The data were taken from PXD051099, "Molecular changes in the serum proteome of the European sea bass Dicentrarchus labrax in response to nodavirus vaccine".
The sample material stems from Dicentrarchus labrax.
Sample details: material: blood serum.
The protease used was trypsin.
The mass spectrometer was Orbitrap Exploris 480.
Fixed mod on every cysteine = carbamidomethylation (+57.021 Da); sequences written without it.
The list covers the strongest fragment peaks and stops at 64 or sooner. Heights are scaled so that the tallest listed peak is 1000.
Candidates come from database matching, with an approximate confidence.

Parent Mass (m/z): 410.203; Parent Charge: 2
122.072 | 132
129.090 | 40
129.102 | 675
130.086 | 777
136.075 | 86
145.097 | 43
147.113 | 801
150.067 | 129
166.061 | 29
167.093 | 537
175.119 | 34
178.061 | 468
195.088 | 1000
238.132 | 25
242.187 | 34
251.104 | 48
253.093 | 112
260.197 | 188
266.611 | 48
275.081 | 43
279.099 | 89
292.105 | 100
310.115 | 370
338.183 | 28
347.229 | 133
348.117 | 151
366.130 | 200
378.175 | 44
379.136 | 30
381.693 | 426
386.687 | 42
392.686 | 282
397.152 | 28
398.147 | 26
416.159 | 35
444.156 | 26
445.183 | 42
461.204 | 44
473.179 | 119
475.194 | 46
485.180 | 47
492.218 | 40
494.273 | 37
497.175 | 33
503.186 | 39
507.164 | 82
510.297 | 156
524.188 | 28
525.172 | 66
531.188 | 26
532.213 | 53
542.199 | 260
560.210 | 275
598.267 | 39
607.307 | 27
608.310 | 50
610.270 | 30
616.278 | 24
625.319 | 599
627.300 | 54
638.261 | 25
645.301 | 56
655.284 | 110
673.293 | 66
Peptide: GHDYSLK
Probability correct: 99%
Other contenders: n/a
Formula: C36H54N10O12; Matched intensity: 78%; Cleavages seen: 6 of 6; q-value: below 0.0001; Precursor neutral mass: 818.391 Da; Order not shown by the fragments: none
Fragment assignments:
m/z 129.102: y1-18
m/z 130.086: y1-17
m/z 136.075: Y immonium
m/z 147.113: y1
m/z 167.093: a2
m/z 195.088: b2
m/z 242.187: y2-18
m/z 251.104: internal YS
m/z 253.093: internal HD
m/z 260.197: y2
m/z 279.099: internal DY
m/z 292.105: b3-18
m/z 310.115: b3
m/z 347.229: y3
m/z 348.117: internal DYS-18
m/z 366.130: internal DYS
m/z 381.693: y6^2
m/z 416.159: internal HDY
m/z 445.183: a4
m/z 473.179: b4
m/z 503.186: internal HDYS
m/z 510.297: y4
m/z 532.213: a5
m/z 542.199: b5-18
m/z 560.210: b5
m/z 607.307: y5-18
m/z 625.319: y5
m/z 645.301: a6
m/z 655.284: b6-18
m/z 673.293: b6